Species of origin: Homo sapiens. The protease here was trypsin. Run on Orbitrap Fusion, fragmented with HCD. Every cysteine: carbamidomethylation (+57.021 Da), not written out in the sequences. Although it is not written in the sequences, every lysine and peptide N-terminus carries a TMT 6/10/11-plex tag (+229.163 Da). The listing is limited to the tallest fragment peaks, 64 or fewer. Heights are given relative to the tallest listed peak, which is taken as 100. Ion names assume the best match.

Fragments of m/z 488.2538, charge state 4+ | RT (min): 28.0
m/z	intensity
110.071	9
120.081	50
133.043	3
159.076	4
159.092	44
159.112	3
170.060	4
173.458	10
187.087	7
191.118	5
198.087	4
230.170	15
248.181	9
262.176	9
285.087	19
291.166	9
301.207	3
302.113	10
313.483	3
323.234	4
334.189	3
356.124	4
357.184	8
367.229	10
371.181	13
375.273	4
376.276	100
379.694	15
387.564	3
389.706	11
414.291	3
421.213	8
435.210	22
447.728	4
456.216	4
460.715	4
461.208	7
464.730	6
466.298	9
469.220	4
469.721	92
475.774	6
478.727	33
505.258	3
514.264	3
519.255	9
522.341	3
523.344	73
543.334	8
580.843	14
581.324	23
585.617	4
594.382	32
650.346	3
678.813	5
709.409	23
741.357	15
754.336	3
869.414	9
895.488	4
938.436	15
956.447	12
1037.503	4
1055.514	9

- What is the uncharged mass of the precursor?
  1948.986 Da. Working: subtract the proton mass 1.00728 from the m/z, then multiply by 4.

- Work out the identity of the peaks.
  - Imm-H, 110.071
- Imm-F, 120.081
- Imm-C(cam), 133.043
- Imm-W, 159.092
- tag ion, 230.170
- y2^2, 262.176
- b3^2, 291.166
- int WD, 302.113
- b1, 367.229
- b4^2, 371.181
- y1, 376.276
- b5^2, 435.210
- b2, 466.298
- b6-18^2, 469.721
- b6^2, 478.727
- b7-18^2, 519.255
- y2, 523.344
- b3, 581.324
- y3, 594.382
- b9^2, 678.813
- y4, 709.409
- b4, 741.357
- b5, 869.414
- y5, 895.488
- b6-18, 938.436
- b6, 956.447
- b7-18, 1037.503
- b7, 1055.514

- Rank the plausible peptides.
  HVDCQSVWDAFK, firm

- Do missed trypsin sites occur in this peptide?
  Missed cleavages: none.

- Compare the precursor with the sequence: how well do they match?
  By calculation the m/z is 488.2541, which means an error of -0.5 ppm.

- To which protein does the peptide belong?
  ADP-ribosyl cyclase/cyclic ADP-ribose hydrolase 1 (CD38, P28907), residues 79 to 90.

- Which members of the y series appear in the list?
  y1, y2, y3, y4 and y5.